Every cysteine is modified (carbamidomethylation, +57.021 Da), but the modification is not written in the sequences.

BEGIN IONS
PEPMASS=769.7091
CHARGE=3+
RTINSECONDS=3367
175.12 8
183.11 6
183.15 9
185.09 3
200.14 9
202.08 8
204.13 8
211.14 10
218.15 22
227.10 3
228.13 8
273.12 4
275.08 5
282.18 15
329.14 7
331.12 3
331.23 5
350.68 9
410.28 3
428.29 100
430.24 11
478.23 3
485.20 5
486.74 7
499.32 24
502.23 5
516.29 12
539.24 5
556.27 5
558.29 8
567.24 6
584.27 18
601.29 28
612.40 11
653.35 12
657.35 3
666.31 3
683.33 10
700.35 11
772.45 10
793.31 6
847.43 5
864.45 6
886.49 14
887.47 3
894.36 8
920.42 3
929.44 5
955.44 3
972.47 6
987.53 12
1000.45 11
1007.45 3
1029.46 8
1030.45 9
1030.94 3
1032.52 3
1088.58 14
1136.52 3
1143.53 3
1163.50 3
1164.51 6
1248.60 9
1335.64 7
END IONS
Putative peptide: [+43.0058]-KTDNVVSNASCTTNCLAPLAK
Confidence in the match: 0.55
Competing matches: K[+43.0058]TDNVVSNASCTTNCLAPLAK (confidence 0.35)
Precursor neutral mass: 2306.105 Da
Matched peaks (best match):
y4 428.29
b5 601.29
y5 499.32
y2 218.15
b5-NH3 584.27
int(LAP) 282.18
y10 1088.58
y8 886.49
y9 987.53
y6 612.40
b6 700.35
b6-NH3 683.33
int(PL) 211.14
y11 1248.60
y2-H2O 200.14
int(PL-CO) 183.15
b6^2 350.68
int(SN) 202.08
int(DNV) 329.14
b9^2 486.74
y12 1335.64
b9 972.47
b4-NH3 485.20
b4 502.23
y3 331.23
int(NC) 275.08
int(SNA) 273.12
b9-NH3^2 478.23
b9-NH3 955.44
y4-H2O 410.28
int(TDN) 331.12

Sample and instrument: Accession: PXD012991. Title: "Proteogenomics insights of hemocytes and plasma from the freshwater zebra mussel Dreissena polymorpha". Source organism: Dreissena polymorpha. Peptides were produced with trypsin as the protease. Instrument used: Q Exactive.